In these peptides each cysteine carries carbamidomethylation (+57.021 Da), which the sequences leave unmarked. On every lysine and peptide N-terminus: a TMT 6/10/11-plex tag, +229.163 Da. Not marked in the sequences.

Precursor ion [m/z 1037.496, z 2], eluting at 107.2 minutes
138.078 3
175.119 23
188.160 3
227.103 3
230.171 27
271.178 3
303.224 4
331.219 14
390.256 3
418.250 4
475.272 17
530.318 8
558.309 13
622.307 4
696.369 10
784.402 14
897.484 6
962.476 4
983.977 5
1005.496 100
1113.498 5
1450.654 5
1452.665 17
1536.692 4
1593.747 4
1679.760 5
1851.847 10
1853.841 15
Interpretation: TSGM(ox)PEICQEYSGTLR
Confidence: 90%
Elemental formula: C83[13C]4H141N22[15N]O31S2
Cleavages seen: 7 of 15
Neutral mass: 2072.977 Da
Order not shown by the fragments: P5-I7, C8-E10, Y11-L15
Interpreted peaks: 175.119: y1, 230.171: intact tag, 271.178: y2-NH3, 303.224: a1, 331.219: b1, 390.256: a2, 418.250: b2, 475.272: b3, 558.309: b4-CH4SO, 622.307: b4, 696.369: y6, 784.402: b6-CH4SO, 897.484: b7-CH4SO, 1005.496: precursor-CH4SO++, 1113.498: y9, 1452.665: y12, 1679.760: y15-CH4SO

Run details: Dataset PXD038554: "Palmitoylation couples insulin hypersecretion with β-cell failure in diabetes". The sample derives from Mus musculus. The study asks how the depalmitoylation enzyme APT1 (Lypla1) shapes insulin secretion and β-cell failure in diabetes. Palmitoylated proteins were enriched by acyl-resin assisted capture from pancreatic islets of APT1 global knockout mice and profiled by TMT-labelled proteomics to find APT1 substrates, leading to Scamp1. Sample conditions: material: pancreatic islets; extract: acyl-RAC palmitoylated protein enrichment. Protease used: trypsin. Tandem mass spectra were obtained on Q Exactive HF.